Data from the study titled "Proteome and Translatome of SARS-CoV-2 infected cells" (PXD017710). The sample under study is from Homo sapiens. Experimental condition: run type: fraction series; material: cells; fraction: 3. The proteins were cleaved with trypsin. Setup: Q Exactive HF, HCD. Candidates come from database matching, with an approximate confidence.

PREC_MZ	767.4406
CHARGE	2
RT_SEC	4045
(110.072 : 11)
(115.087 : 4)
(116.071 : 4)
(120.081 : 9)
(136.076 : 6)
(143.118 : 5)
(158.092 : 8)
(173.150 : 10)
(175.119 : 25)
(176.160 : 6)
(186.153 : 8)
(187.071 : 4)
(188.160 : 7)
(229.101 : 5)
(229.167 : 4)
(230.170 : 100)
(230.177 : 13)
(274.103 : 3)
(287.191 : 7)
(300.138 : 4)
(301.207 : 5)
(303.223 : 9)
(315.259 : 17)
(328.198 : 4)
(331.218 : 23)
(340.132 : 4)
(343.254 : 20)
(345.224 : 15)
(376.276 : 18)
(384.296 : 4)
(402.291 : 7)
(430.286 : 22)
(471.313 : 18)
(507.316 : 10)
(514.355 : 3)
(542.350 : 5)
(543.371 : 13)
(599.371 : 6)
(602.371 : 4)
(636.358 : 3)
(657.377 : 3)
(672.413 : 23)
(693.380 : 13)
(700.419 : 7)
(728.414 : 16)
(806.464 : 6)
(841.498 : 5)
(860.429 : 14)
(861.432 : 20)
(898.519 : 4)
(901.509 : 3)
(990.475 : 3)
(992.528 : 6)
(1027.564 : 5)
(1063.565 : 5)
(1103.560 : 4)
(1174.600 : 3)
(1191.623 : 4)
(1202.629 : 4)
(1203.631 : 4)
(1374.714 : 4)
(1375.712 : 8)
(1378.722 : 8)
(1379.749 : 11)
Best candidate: [+229.1629]-IQAGEIGEMK[+229.1629]
Confidence in the match: very strong
Theoretical neutral mass: 1532.8638 Da | Precursor error: +1.8 ppm | Explained intensity: 43% | Bond coverage: 9 of 9 | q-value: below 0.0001 | From protein: Y-box-binding protein 3 (YBX3, P16989) | Species: Homo sapiens
Peak annotations:
230.170: intact tag
315.259: a1
343.254: b1
376.276: y1
471.313: b2
507.316: y2
514.355: a3
542.350: b3
599.371: b4
636.358: y3
693.380: y4
700.419: a5
728.414: b5
806.464: y5
841.498: b6
898.519: b7
992.528: y7
1027.564: b8
1063.565: y8
1174.600: y9-NH3
1191.623: y9
Likely co-fragmented peptide: [+229.1629]-TVIEPMASEGLR (2+), giving y1 175.119, y3 345.224, b2 430.286, b3 543.371, b4 672.413, y8 860.429